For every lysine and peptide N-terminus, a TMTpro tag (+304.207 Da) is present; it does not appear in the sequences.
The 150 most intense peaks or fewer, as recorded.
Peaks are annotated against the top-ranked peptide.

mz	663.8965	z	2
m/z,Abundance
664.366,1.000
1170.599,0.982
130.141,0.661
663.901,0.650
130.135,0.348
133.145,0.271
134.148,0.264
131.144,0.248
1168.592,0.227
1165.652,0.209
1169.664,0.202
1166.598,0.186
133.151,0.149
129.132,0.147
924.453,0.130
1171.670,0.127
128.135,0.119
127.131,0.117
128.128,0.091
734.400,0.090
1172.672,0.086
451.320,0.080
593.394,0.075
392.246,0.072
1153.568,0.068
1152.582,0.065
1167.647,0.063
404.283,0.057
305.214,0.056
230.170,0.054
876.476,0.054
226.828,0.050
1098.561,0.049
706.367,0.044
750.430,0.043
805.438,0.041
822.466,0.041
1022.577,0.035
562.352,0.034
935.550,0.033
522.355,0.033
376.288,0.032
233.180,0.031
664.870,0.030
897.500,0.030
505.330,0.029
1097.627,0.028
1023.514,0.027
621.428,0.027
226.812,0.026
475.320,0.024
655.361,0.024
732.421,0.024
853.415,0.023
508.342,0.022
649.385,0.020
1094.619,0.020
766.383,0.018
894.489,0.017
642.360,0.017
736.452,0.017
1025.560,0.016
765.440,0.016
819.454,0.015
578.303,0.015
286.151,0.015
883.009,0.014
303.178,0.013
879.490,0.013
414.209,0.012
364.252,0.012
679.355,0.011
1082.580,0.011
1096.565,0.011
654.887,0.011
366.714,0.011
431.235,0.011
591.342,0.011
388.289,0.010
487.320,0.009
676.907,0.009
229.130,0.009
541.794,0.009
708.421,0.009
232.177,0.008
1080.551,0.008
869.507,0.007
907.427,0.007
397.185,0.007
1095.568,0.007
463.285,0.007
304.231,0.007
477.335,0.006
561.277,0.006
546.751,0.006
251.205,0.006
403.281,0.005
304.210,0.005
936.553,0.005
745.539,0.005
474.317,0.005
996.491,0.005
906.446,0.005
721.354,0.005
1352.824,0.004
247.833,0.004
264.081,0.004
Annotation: 451.32 -> y1, 522.36 -> y2, 593.39 -> y3, 708.42 -> y4, 765.44 -> y5, 822.47 -> y6, 935.55 -> y7, 392.25 -> b1, 505.33 -> b2, 562.35 -> b3, 734.40 -> b5, 805.44 -> b6, 876.48 -> b7, 487.32 -> b2-18, 364.25 -> a1, 477.34 -> a2, 654.89 -> precursor-18^2+, 663.90 -> precursor^2+, 305.21 -> tag ion, 127.13 -> tag reporter, 128.13 -> tag reporter, 128.14 -> tag reporter, 129.13 -> tag reporter, 130.14 -> tag reporter, 130.14 -> tag reporter, 131.14 -> tag reporter, 133.15 -> tag reporter, 133.15 -> tag reporter, 134.15 -> tag reporter, 936.55 -> y7 M+1
Sequence: SLGGDAAK
Conf.: confident
Also possible: -
PTMs: only the fixed ones; Calculated monoisotopic mass: 1325.7800 Da; Share of listed intensity explained: 46%; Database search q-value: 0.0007; Organism: Bdellovibrio bacteriovorus; Order not shown by the fragments: none
Further peaks fit a co-eluting peptide: VASSTFQGAR (2+), giving 303.18 -> y3, 431.24 -> y4, 475.32 -> b2, 578.30 -> y5, 649.39 -> b4, 679.36 -> y6, 750.43 -> b5, 766.38 -> y7, 853.42 -> y8, 897.50 -> b6, 924.45 -> y9, 1025.56 -> b7, 1082.58 -> b8

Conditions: The sample was taken from Bdellovibrio bacteriovorus HD100. Recorded for this sample: strain: HD100 and K-12 MG1655; material: cell pellet; genotype: wild type; medium: Ca/HEPES buffer. The digest was prepared with trypsin. Acquisition instrument: Orbitrap Fusion Lumos.